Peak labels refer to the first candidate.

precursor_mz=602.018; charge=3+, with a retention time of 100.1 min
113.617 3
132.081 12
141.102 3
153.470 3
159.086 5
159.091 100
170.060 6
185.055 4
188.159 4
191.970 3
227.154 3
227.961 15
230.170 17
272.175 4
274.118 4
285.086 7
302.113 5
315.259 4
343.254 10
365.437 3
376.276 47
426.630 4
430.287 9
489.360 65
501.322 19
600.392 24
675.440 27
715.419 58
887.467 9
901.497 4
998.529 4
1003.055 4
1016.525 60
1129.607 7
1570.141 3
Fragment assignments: Imm-W 159.091; tag ion 230.170; int. DW-CO 274.118; int. DW 302.113; a1 315.259; b1 343.254; y1 376.276; b2 430.287; y2 489.360; b3 501.322; b4 600.392; y3 675.440; b5 715.419; b6 901.497; b7 1016.525; b8 1129.607
Possible identities:
- [TMT6plex]-LSAVDWDLWLK[TMT6plex] 0.99
Molecular formula: C81[13C]8H136N16[15N]2O21
Theoretical neutral mass: 1803.0337 Da
Explained intensity: 82%
Cleavages seen: 10 of 10
Neutral mass: 1803.032 Da
Stretches of unproven order: none

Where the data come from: The specimen is from Drosophila melanogaster. Conditions of this sample: material: embryos; time: 18-24 h after egg laying; extract: anti-HA immunoprecipitation; mixed conditions: BRWD3-HA IP and Oregon-R control IP, 3 replicates each. For digestion, trypsin was used. The instrument was Orbitrap Fusion, and the fragmentation method was HCD.